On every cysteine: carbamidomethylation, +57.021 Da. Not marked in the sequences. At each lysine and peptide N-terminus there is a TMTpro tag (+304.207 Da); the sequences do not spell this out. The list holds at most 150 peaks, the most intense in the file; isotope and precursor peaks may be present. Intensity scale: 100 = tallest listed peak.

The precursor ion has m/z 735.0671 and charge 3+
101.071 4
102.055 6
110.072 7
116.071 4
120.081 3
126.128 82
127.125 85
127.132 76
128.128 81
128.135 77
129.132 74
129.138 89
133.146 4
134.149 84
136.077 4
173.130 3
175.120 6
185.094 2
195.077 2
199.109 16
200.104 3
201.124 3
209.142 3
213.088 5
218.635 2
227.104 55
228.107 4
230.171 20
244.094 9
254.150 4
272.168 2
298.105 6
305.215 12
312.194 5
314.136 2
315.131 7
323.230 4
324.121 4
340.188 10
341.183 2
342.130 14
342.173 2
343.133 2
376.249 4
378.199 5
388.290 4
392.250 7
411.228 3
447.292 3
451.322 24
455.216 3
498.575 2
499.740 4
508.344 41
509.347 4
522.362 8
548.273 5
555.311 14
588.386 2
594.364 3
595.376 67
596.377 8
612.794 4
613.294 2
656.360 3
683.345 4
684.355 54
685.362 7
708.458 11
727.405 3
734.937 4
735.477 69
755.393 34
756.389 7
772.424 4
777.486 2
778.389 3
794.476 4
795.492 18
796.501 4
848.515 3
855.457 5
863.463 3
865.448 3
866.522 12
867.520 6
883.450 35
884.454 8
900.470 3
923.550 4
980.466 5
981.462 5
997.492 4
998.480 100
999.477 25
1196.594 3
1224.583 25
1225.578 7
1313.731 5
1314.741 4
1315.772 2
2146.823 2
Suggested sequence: SYEAQDPEIASLSGK, 99%
Modifications: only the fixed ones | Elemental formula: C84[13C]14H157N19[15N]4O33 | Precursor mass error: +5.9 ppm | Intensity explained: 85% | Neutral mass: 2202.179 Da | Order not fixed by the main ion series: P7-E8
Fragment ions: 998.480: b6 | 129.138: reporter ion | 127.125: reporter ion | 134.149: reporter ion | 126.128: reporter ion | 128.128: reporter ion | 128.135: reporter ion | 127.132: reporter ion | 129.132: reporter ion | 595.376: y3 | 227.104: int. PE | 684.355: b3 | 508.344: y2 | 883.450: b5 | 755.393: b4 | 1224.583: b8 | 999.477: b6 isotope | 451.322: y1 | 795.492: y5 | 199.109: int. PE-28 | 342.130: int. DPE | 555.311: b2 | 866.522: y6 | 305.215: cleaved tag | 708.458: y4 | 340.188: int. PEI | 244.094: int. QD | 596.377: y3 isotope | 884.454: b5 isotope | 1225.578: b8 isotope | 315.131: int. AQD | 392.250: b1 | 685.362: b3 isotope | 867.520: y6 isotope | 102.055: imm(E) | 213.088: int. DP | 980.466: b6-18 | 855.457: a5 | 981.462: b6-18 isotope | 796.501: y5 isotope | 101.071: imm(Q) | 324.121: int. DPE-18 | 228.107: int. PE isotope | 136.077: imm(Y) | 509.347: y2 isotope | 133.146: reporter ion | 201.124: int. SL | 656.360: a3 | 173.130: int. SL-28 | 200.104: int. AQ | 455.216: int. DPEI | 411.228: int. PEIA | 865.448: b5-18 | 848.515: y6-18 | 185.094: int. DP-28 | 343.133: int. DPE isotope | 777.486: y5-18

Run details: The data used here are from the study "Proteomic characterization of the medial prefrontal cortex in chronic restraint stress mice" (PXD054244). Origin (species): Mus musculus. Conditions of this sample: material: medial prefrontal cortex. Enzymatic digestion was performed using trypsin. Measured on Orbitrap Fusion Lumos.